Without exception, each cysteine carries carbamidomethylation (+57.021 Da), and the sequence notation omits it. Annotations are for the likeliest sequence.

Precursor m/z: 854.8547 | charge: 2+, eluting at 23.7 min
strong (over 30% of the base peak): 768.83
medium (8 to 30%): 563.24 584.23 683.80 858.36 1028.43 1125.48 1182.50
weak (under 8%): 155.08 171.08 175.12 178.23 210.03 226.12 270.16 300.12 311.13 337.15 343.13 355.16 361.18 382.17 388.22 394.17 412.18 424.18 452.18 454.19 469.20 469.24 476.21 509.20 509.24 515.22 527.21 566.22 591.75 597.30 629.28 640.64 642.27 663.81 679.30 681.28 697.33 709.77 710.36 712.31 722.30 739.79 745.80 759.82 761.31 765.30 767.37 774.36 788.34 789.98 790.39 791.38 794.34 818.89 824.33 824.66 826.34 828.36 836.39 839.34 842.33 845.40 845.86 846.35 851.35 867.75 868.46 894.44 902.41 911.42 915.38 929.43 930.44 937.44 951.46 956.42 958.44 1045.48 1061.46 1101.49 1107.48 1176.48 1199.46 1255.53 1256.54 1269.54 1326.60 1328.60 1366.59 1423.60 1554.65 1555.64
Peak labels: 175.12 = y1 +R | 361.18 = y3 +GE | 476.21 = y4 +D | 761.31 = y7 +P[Oxidation]GD | 858.36 = y8 +P | 915.38 = y9 +G | 1028.43 = y10 +P[Oxidation] | 1125.48 = y11 +P | 563.24 = y11^2 | 1182.50 = y12 +G | 591.75 = y12^2 | 1269.54 = y13 +S | 1366.59 = y14 +P | 683.80 = y14^2 | 1423.60 = y15 +G | 712.31 = y15^2 | 768.83 = y16^2 +P[Oxidation] | 826.34 = y17^2 +D | 343.13 = b4 | 527.21 = b6 +PS | 584.23 = b7 +G | 681.28 = b8 +P | 851.35 = b10 +P[Oxidation]G | 1061.46 = b12 +PP[Oxidation] | 759.82 = y16-18^2 | 509.20 = b6-18 | 566.22 = b7-18 | 845.86 = parent-18^2 | 846.35 = parent-17^2 | 155.08 = GP internal | 171.08 = P[Oxidation]G internal | 355.16 = P[Oxidation]GPS internal | 412.18 = P[Oxidation]GPSG internal | 509.24 = P[Oxidation]GPSGP internal
Leading candidate: GDP[Oxidation]GPSGPP[Oxidation]GPP[Oxidation]GDDGER
How sure: 0.75
Close rivals: other 0.25
Neutral mass: 1707.695 Da

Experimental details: Source organism: Homo sapiens. The protease used was trypsin. Acquired on Orbitrap Fusion Lumos with HCD.